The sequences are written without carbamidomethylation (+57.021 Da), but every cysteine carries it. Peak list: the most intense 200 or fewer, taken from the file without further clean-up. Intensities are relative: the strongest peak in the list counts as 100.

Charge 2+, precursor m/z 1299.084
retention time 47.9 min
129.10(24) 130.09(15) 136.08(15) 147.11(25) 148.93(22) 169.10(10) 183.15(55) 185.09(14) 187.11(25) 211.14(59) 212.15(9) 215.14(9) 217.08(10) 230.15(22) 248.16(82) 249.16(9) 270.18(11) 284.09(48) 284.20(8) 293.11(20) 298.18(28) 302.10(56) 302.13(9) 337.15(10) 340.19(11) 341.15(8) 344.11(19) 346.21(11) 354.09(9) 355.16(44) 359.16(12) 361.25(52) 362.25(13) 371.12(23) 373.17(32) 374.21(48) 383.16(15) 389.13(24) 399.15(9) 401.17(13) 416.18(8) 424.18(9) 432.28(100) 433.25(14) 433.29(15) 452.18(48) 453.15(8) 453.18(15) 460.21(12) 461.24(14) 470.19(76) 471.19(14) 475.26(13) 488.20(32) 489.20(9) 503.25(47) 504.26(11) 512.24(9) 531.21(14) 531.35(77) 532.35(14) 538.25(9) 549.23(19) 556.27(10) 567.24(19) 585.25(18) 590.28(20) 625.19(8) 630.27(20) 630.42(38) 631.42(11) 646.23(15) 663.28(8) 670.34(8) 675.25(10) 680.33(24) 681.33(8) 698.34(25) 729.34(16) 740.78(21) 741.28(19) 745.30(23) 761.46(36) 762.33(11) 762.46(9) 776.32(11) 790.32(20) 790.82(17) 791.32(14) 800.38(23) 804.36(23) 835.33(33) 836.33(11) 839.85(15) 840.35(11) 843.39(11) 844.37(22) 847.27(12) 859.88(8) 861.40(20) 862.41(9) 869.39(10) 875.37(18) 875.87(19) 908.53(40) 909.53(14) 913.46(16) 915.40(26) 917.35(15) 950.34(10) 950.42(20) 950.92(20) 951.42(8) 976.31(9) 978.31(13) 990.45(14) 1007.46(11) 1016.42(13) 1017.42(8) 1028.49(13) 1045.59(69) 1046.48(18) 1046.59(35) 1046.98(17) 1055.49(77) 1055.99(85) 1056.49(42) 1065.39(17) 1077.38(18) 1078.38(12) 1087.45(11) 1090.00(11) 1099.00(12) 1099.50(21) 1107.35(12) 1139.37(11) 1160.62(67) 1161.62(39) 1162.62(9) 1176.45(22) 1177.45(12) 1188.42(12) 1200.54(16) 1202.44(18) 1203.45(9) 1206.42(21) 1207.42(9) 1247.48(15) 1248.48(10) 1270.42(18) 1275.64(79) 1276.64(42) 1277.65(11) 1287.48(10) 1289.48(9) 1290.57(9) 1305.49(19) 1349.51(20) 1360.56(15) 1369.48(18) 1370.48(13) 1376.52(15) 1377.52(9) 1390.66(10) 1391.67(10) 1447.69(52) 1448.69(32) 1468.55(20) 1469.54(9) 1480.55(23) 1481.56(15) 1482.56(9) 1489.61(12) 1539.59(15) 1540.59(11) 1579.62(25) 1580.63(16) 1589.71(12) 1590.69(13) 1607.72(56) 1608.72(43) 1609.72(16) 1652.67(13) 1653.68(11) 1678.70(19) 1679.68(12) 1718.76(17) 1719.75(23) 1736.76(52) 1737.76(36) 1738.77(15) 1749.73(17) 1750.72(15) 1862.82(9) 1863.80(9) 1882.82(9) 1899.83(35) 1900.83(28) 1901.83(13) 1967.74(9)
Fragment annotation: y1 at 147.11; y2 at 248.16; y3 at 361.25; y4 at 432.28; y5 at 531.35; y6 at 630.42; y7 at 761.46; y8 at 908.53; y9 at 1045.59; y10 at 1160.62; y11 at 1275.64; y12 at 1390.66; y13 at 1447.69; y14 at 1607.72; y14++ at 804.36; y15 at 1736.76; y16 at 1899.83; y16++ at 950.42; y18++ at 1055.49; y19++ at 1099.00; b3 at 302.10; b4 at 401.17; b5 at 488.20; b6 at 585.25; b7 at 698.34; b8 at 861.40; b9 at 990.45; b17 at 1967.74; y1-H2O at 129.10; y1-NH3 at 130.09; y2-H2O at 230.15; y14-H2O at 1589.71; y14-NH3 at 1590.69; y15-H2O at 1718.76; y15-NH3 at 1719.75; y15-H2O++ at 859.88; y18-H2O++ at 1046.48; y19-H2O++ at 1090.00; b3-H2O at 284.09; b4-H2O at 383.16; b5-H2O at 470.19; b6-H2O at 567.24; b7-H2O at 680.33; b8-H2O at 843.39; a4 at 373.17; a5 at 460.21; a7 at 670.34; prec-NH3++ at 1290.57; VS-H2O internal at 169.10; PL-CO internal at 183.15; SP internal at 185.09; VS internal at 187.11; PL internal at 211.14; LT internal at 215.14; VVA internal at 270.18; VAL internal at 284.20; YE internal at 293.11; SPL internal at 298.18; DVS internal at 302.13; GDVS internal at 359.16; PLY internal at 374.21; HFM internal at 416.18; YEC internal at 453.15; SPLY internal at 461.24; PLYE internal at 503.25; DHFM internal at 531.21; PLYEC internal at 663.28; immonium Y at 136.08; PL internal 13C at 212.15; y2 13C at 249.16; y3 13C at 362.25; y4 13C at 433.29; b5-H2O 13C at 471.19; b5 13C at 489.20; PLYE internal 13C at 504.26; y5 13C at 532.35; y6 13C at 631.42; b7-H2O 13C at 681.33; y7 13C at 762.46; b8 13C at 862.41; y8 13C at 909.53; y16++ 13C at 950.92; y16++ 13C2 at 951.42; y9 13C at 1046.59; y18-H2O++ 13C at 1046.98; y18++ 13C at 1055.99; y18++ 13C2 at 1056.49; y19++ 13C at 1099.50; y10 13C at 1161.62; y10 13C2 at 1162.62; y11 13C at 1276.64; y11 13C2 at 1277.65; y12 13C at 1391.67; y13 13C at 1448.69; y14 13C at 1608.72; y14 13C2 at 1609.72; y15 13C at 1737.76; y15 13C2 at 1738.77; y16 13C at 1900.83; y16 13C2 at 1901.83
Match: EGDVSPLYECGDN(deam)DHFMVVALTK (confidence 0.99)
PTMs: deamidation on N13; Formula: C112H169N27O40S2; Share of listed intensity explained: 64%; Neutral mass: 2596.153 Da; Residues whose order the peaks leave open: E1-D3

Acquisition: The sample was sourced from Prevotella intermedia ATCC 25611 = DSM 20706. Experimental condition: strain: ATCC 25611. Enzymatic digestion was performed using trypsin. Instrument for these spectra: Orbitrap Fusion Lumos.